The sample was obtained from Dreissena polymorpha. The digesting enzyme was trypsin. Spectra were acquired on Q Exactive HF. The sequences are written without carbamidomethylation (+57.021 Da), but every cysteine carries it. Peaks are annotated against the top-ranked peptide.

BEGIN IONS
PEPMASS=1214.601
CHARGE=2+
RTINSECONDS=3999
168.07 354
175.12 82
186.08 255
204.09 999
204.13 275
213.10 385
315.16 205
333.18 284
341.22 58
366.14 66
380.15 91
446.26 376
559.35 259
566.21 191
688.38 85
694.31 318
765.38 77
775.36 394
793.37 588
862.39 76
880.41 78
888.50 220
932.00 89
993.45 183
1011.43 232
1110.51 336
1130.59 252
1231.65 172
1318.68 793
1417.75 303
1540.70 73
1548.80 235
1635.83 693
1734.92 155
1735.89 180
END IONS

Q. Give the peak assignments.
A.
- y2, 204.13
- y3, 333.18
- y4, 446.26
- y5, 559.35
- y6, 688.38
- y8, 888.50
- y12, 1130.59
- y13, 1231.65
- y14, 1318.68
- y15, 1417.75
- y16, 1548.80
- y17, 1635.83
- y18, 1734.92
- y19^2, 932.00
- b5, 566.21
- b6, 694.31
- b7, 793.37
- b8, 880.41
- b9, 1011.43
- b10, 1110.51
- b16, 1540.70
- y3-H2O, 315.16
- b7-H2O, 775.36
- b8-H2O, 862.39
- b9-H2O, 993.45
- a7, 765.38

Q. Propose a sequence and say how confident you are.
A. YGTEDKVSMVSTGGGASLELLEGK
Confidence in the match: very high, 99%